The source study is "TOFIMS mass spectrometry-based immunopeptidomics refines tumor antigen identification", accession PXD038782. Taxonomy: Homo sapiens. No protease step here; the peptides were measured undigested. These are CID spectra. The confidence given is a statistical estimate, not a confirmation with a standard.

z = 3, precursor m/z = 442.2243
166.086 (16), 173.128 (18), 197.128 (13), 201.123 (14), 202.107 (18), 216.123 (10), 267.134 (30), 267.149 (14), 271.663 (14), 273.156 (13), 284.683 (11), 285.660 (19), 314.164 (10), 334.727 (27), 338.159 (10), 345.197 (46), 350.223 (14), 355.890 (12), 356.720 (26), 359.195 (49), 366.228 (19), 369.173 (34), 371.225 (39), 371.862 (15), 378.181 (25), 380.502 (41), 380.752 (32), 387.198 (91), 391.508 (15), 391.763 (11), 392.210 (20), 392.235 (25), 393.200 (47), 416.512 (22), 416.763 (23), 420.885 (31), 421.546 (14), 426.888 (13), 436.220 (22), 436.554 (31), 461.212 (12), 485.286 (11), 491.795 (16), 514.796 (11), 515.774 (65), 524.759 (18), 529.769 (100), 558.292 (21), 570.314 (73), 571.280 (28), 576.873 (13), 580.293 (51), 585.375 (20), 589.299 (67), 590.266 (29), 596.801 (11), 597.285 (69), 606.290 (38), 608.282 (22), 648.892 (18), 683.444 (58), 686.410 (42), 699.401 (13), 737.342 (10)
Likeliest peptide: IYRHFFGHTF, almost certain
Chemical formula: C66H85N17O13
Mass error: -0.2 ppm
Backbone bonds with an ion: 7 of 9
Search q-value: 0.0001
Measured neutral mass: 1323.651 Da
Order not shown by the fragments: R3-H4, G7-H8
Explained peaks:
166.086: y(1)
267.134: y(2)
285.660: b(4)^2
359.195: b(5)^2
369.173: y(6)-H2O^2
378.181: y(6)^2
436.220: precursor-H2O^3
436.554: precursor-H2O^3 13C
461.212: y(4)
524.759: y(8)^2
529.769: b(8)^2
570.314: b(4)
580.293: b(9)^2
590.266: y(5)-H2O
597.285: y(9)-H2O^2
606.290: y(9)^2
608.282: y(5)
737.342: y(6)-H2O